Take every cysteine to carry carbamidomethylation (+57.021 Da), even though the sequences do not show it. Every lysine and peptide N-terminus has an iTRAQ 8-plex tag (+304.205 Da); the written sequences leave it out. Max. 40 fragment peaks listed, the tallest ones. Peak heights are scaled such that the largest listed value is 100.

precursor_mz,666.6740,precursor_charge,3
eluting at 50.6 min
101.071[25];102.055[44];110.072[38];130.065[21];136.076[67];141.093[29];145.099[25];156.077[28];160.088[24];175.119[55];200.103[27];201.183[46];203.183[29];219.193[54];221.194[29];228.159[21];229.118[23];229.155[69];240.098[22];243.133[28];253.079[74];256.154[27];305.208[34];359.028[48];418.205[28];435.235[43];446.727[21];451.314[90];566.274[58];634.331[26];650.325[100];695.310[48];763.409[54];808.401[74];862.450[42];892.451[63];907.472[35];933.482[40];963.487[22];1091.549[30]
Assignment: SEELEAQVLEMPYR, secure
Modified residues: only the fixed ones
Elemental formula: C80[13C]7H140N21[15N]O29S
Monoisotopic mass: 1997.0082 Da
Mass error: -4.0 ppm
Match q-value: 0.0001
From protein: Putative serine proteinase inhibitor (C7M84_022165, A0A3R7QNE7)
Specificity: one end was not made by the enzyme
Peaks accounted for:
175.12 y1
435.24 y3
566.27 y4
695.31 y5
808.40 y6
907.47 y7
650.33 b3
763.41 b4
892.45 b5
963.49 b6
1091.55 b7
418.21 y3-17
200.10 internal-AQ
243.13 internal-EL
101.07 imm(Q)
102.06 imm(E)
136.08 imm(Y)

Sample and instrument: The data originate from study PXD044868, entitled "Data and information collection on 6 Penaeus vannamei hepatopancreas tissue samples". The sample comes from Penaeus vannamei. Experimental condition: material: hepatopancreas; treatment: white spot syndrome virus infection; time: 12 h post infection. Enzyme: trypsin. Mass spectrometer: Q Exactive HF.